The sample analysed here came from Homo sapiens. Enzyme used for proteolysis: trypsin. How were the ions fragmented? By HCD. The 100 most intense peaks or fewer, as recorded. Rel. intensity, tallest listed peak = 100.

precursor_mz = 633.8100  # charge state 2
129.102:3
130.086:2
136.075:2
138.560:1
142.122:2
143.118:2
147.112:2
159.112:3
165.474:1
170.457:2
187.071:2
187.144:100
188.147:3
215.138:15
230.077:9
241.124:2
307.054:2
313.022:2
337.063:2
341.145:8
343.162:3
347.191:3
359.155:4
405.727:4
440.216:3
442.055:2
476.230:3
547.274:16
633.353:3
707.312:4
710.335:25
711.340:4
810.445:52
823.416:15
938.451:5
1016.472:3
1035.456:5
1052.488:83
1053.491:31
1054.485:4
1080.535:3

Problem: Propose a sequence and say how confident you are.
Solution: TLNN(deam)LYAEAEK
Reliability: 0.85
Other possibilities: something unlisted [0.15]

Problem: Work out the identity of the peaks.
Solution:
  129.102 y1-H2O
  130.086 y1-NH3
  136.075 Y immonium
  147.112 y1
  187.144 a2
  188.147 a2 M+1
  215.138 b2
  230.077 internal NN(deam)
  343.162 internal LNN(deam)
  347.191 y3
  476.230 y4
  547.274 y5
  710.335 y6
  711.340 y6 M+1
  823.416 y7
  938.451 y8
  1035.456 y9-NH3
  1052.488 y9
  1053.491 y9 M+1
  1054.485 y9 M+2

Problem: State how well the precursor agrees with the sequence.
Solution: Against the calculated m/z of 633.8143, the error is -6.7 ppm.

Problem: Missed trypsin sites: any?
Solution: No, none.

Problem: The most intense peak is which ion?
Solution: The ion a2 gives the peak at m/z 187.144; it corresponds to the first 2 residues (TL), charge 1+, minus CO.

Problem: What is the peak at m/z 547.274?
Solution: That peak, m/z 547.274, is y5: the last 5 residues (AEAEK), charge 1+.